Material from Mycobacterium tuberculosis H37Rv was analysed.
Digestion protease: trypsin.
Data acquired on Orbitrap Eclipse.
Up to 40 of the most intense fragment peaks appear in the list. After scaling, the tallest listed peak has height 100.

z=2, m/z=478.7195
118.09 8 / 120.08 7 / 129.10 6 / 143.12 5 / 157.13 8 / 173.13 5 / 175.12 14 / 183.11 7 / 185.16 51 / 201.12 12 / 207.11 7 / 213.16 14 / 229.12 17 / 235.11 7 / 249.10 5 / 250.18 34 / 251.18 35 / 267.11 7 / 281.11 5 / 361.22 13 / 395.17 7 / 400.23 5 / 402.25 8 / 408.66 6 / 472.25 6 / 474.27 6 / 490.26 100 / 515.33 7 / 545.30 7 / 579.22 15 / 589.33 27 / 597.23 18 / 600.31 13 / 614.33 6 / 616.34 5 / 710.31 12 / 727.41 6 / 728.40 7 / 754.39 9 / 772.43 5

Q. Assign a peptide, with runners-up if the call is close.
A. EHQSDIEV
Confidence: confident, 99%

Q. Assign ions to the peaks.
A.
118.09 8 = y1 / 120.08 7 = unknown / 129.10 6 = unknown / 143.12 5 = unknown / 157.13 8 = unknown / 173.13 5 = unknown / 175.12 14 = unknown / 183.11 7 = unknown / 185.16 51 = unknown / 201.12 12 = unknown / 207.11 7 = unknown / 213.16 14 = unknown / 229.12 17 = y2-H2O / 235.11 7 = unknown / 249.10 5 = b2-H2O / 250.18 34 = unknown / 251.18 35 = unknown / 267.11 7 = b2 / 281.11 5 = unknown / 361.22 13 = unknown / 395.17 7 = b3 / 400.23 5 = unknown / 402.25 8 = unknown / 408.66 6 = unknown / 472.25 6 = unknown / 474.27 6 = unknown / 490.26 100 = unknown / 515.33 7 = unknown / 545.30 7 = unknown / 579.22 15 = b5-H2O / 589.33 27 = unknown / 597.23 18 = b5 / 600.31 13 = unknown / 614.33 6 = unknown / 616.34 5 = unknown / 710.31 12 = b6 / 727.41 6 = unknown / 728.40 7 = unknown / 754.39 9 = unknown / 772.43 5 = unknown

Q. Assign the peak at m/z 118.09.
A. The peak at m/z 118.09 is the ion y1, which here means the last residue (V), charge 1+.

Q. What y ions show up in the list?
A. y1.